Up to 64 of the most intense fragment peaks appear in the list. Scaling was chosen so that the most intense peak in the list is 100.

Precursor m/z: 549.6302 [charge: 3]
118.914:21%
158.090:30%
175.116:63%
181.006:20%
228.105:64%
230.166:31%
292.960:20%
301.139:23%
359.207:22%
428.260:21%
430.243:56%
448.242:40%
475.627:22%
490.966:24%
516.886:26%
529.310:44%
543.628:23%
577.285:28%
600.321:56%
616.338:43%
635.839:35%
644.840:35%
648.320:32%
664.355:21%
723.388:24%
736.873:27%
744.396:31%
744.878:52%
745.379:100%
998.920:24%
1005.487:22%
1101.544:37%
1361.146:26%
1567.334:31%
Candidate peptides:
#1 [+229.1629]-EAVSQVRAEATTR | confident, 99%
Mods: a TMT 6/10/11-plex tag on the N-terminus; Elemental formula: C65[13C]4H120N21[15N]O24; Precursor mass error: -15.9 ppm; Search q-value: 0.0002; Protein match: Deubiquitinating protein VCPIP1 (Vcpip1, Q8CDG3); Residues whose order the peaks leave open: V6-R7
Labelled peaks:
ion	m/z
y1	175.116
y4	448.242
y5	577.285
y6	648.320
y12(2+)	644.840
b1	359.207
b2	430.243
b3	529.310
b4	616.338
b5	744.396
b9(2+)	600.321
b10(2+)	635.839
y1-NH3	158.090
y10-NH3	1101.544
p-H2O(3+)	543.628
whole tag	230.166

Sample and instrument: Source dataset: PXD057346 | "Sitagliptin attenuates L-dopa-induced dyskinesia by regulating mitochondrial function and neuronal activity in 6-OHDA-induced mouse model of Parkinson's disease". Species of origin: Mus musculus. Experimental condition: run type: fraction series; material: striatum; mixed conditions: vehicle + L-dopa and sitagliptin + L-dopa; fraction: fraction 05. Peptides were generated by digestion with trypsin. Data were collected with HCD fragmentation on Orbitrap Exploris 240.